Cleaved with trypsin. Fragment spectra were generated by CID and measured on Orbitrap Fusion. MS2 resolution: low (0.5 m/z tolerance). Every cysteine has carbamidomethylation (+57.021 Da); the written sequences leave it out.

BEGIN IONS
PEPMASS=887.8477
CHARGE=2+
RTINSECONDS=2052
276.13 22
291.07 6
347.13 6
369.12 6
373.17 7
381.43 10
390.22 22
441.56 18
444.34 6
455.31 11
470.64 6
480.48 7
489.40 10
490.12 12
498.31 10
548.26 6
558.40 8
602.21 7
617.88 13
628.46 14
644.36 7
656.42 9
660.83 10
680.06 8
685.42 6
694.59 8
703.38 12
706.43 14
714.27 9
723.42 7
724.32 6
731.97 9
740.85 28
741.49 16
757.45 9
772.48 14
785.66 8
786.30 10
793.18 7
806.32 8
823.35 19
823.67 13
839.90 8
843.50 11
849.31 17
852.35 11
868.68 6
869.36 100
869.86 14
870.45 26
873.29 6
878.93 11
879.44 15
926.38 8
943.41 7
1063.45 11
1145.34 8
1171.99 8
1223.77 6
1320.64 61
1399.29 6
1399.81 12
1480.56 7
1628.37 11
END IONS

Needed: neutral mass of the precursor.
1773.681 Da; that is (m/z − 1.00728) times 2.

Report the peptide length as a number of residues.
Peptide length = 15 residues.

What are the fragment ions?
869.36: y8
926.38: y9 +G
1063.45: y10 +H
1223.77: y11 +C
1320.64: y12 +P
660.83: y12^2
1480.56: y13 +C
740.85: y13^2
455.31: b3 +YMC
849.31: b6 +PCH
1399.29: b11
786.30: b13^2 +AT
852.35: y8-NH3
731.97: y13-H2O^2
878.93: precursor-H2O^2

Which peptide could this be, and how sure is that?
YMCPCHGSQYDATGK, very high

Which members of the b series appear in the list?
b3, b6, b11 and b13.

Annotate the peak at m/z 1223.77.
m/z 1223.77 corresponds to y11, i.e. the last 11 residues (CHGSQYDATGK), charge 1+.

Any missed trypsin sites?
None.

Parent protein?
plastoquinol--plastocyanin reductase (AB1Y20_010251, A0AB34K3G1), residues 160 to 174.